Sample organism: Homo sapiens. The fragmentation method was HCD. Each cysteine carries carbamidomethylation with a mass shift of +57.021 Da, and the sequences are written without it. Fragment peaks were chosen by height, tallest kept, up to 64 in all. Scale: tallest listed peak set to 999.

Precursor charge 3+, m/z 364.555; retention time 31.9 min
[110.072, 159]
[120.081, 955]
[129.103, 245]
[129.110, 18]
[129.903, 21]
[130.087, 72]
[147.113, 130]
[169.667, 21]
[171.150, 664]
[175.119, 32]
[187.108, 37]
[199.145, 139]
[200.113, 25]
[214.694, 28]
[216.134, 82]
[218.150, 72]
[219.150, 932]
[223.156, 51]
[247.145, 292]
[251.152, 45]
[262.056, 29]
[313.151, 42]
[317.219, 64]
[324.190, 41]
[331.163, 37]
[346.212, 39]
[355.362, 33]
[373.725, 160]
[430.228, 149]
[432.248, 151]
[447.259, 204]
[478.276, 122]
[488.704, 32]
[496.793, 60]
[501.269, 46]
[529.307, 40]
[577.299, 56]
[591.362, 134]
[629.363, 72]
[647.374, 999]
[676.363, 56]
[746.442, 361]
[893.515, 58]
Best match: VVFVSKDVAK (secure, 99%)
Modified residues: none
Formula: C51H86N12O14
Share of listed intensity explained: 86%
Bonds covered: 8 of 9
Source protein: Ketohexokinase (KHK, P50053)
Location: 188-197
Taxon: Homo sapiens
Residues whose order the peaks leave open: S5-K6
Annotation:
647.374,y6
120.081,imm. F
219.150,VF-CO internal
171.150,a2
746.442,y7
247.145,VF internal
129.103,y1-H2O
447.259,y8²⁺
373.725,y7²⁺
432.248,y4
430.228,VSKD internal
199.145,b2
147.113,y1
216.134,SK internal
218.150,y2
130.087,y1-NH3
629.363,y6-H2O
317.219,y3
496.793,y9²⁺
893.515,y8
313.151,SKD-H2O internal
324.190,y6²⁺
346.212,b3
187.108,VS internal
331.163,SKD internal